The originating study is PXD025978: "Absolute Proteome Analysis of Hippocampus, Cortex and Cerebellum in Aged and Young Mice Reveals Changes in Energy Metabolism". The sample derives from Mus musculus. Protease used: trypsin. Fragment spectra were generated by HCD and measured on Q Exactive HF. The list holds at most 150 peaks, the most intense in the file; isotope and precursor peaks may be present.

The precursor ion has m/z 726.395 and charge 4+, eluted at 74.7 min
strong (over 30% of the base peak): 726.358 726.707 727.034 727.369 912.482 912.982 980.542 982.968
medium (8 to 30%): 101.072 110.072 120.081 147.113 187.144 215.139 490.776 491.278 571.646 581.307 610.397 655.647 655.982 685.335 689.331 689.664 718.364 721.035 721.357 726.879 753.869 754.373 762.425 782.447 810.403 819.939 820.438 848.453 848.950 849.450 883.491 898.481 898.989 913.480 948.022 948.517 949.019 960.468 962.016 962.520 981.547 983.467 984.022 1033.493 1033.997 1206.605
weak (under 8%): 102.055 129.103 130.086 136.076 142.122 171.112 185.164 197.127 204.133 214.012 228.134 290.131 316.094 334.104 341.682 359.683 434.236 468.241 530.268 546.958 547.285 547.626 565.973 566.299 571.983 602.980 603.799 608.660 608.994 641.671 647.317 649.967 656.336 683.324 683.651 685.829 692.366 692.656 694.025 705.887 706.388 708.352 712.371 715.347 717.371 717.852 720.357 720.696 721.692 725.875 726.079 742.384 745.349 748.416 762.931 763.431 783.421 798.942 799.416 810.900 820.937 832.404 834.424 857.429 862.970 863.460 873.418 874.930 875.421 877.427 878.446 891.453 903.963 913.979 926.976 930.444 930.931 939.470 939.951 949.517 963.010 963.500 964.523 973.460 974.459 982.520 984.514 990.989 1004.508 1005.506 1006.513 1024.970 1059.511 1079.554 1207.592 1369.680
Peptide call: RLSTHSPFRTLNIN(+0.98)GQVPTGDGPPLVK 90%
Modifications: deamidation on N14
Calculated monoisotopic mass: 2901.5461 Da
Explained intensity: 31%
Bonds covered: 12 of 26
Neutral mass: 2901.551 Da
Residues whose order the peaks leave open: R1-L2, S3-S6, P7-N12, G20-D21, G22-V26
Matched peaks:
101.072 → Q immonium
110.072 → H immonium
120.081 → F immonium
129.103 → y1-H2O+
130.086 → y1-NH3+
147.113 → y1+
341.682 → b6++
490.776 → y10++
491.278 → y10++ isotope
546.958 → b14+++
565.973 → b15+++
608.660 → b16+++
608.994 → b16+++ isotope
610.397 → y6+
641.671 → b17+++
705.887 → b12++
706.388 → b12++ isotope
762.425 → b13++
762.931 → b13++ isotope
763.431 → b13++ 2nd isotope
782.447 → y8+
819.939 → b14++
820.438 → b14++ isotope
820.937 → b14++ 2nd isotope
848.453 → b15++
848.950 → b15++ isotope
849.450 → b15++ 2nd isotope
878.446 → y25+++
883.491 → y9+
903.963 → b16-NH3++
912.482 → b16++
912.982 → b16++ isotope
913.480 → b16++ 2nd isotope
913.979 → b16++ 3rd isotope
962.016 → b17++
962.520 → b17++ isotope
963.500 → y10-NH3+
980.542 → y10+
981.547 → y10+ isotope